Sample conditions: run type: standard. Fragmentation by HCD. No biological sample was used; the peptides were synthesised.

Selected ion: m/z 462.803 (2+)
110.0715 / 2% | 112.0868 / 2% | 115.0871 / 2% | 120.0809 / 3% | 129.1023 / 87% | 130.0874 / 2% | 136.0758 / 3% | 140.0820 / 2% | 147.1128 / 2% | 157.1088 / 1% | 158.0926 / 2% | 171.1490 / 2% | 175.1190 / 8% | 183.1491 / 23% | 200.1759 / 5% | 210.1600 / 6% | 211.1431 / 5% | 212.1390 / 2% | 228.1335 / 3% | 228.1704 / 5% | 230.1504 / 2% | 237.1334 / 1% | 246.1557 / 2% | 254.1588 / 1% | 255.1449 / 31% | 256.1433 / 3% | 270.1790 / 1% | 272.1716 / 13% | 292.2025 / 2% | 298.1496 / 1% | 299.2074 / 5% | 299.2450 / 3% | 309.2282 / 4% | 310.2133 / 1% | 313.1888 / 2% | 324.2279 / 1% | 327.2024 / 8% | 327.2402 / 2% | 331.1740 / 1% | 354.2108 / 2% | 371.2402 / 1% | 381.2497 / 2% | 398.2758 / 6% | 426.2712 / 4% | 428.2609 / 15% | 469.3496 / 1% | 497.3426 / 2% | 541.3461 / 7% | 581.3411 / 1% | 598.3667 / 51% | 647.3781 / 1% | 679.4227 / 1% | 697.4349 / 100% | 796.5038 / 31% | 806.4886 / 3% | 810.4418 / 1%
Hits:
1. KVVGLGVPR, 99%
PTMs: none | Intensity explained: 65% | Bond coverage: 8 of 8 | Precursor neutral mass: 923.591 Da | Order not fixed by the main ion series: none
Peak assignments:
immonium R-NH3: 112.0868
y1-H2O: 157.1088
y1-NH3: 158.0926
y1: 175.1190
a2: 200.1759
b2-H2O: 210.1600
b2-NH3: 211.1431
internal GLG: 228.1335
b2: 228.1704
y2-H2O: 254.1588
y2-NH3: 255.1449
internal VGL: 270.1790
y2: 272.1716
a3: 299.2450
b3-H2O: 309.2282
b3-NH3: 310.2133
internal VGLG: 327.2024
b3: 327.2402
y3-NH3: 354.2108
y3: 371.2402
y4: 428.2609
a5: 469.3496
b5: 497.3426
y5: 541.3461
y6-NH3: 581.3411
y6: 598.3667
y7: 697.4349
y8: 796.5038